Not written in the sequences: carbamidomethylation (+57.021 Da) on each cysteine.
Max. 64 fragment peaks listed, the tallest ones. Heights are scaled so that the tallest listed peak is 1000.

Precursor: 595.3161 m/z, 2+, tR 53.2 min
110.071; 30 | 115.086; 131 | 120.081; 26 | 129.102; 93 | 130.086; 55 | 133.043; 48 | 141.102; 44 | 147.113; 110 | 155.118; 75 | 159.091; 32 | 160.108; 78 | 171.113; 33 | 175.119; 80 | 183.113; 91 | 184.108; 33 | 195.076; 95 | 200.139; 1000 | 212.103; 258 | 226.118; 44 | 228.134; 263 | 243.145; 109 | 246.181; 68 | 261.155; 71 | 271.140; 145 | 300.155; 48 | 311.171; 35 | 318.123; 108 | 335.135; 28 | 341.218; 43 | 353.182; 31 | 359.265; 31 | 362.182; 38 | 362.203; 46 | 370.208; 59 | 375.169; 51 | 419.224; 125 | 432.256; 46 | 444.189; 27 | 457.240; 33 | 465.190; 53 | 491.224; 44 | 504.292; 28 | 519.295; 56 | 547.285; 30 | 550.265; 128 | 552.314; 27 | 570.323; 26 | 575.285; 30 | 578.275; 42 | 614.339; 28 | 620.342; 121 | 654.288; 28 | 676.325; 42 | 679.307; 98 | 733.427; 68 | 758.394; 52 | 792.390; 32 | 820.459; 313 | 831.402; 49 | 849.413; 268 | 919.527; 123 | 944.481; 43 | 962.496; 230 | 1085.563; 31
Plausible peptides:
- NIIGLQ[Deamidated]MGTNK, probability 99%
Modified residues: deamidation on Q6; Bonds covered: 9 of 10; Precursor neutral mass: 1188.618 Da; Order taken from the database: N1-I2
Marked peaks:
- y1, 147.11
- y2, 261.16
- y3, 362.20
- y4, 419.22
- y5, 550.27
- y6, 679.31
- y7, 792.39
- y8, 849.41
- y9, 962.50
- b2, 228.13
- b3, 341.22
- y1-H2O, 129.10
- y1-NH3, 130.09
- y2-H2O, 243.15
- y8-H2O, 831.40
- y9-H2O, 944.48
- a2, 200.14
- internal IG, 171.11
- internal GLQ[Deamidated], 300.16

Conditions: This sample is of Homo sapiens origin. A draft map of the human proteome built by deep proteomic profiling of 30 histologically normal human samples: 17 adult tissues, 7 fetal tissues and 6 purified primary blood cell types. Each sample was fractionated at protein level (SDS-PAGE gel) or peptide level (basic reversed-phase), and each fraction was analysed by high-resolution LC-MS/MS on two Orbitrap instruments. Sample details: clinical group: histologically normal; time: adult; material: urinary bladder; extract: basic reversed-phase peptide fractionation; method: basic reversed-phase fractionation, LTQ Orbitrap Elite; fraction: 14. Digestion protease: trypsin. Precursors were fragmented using HCD.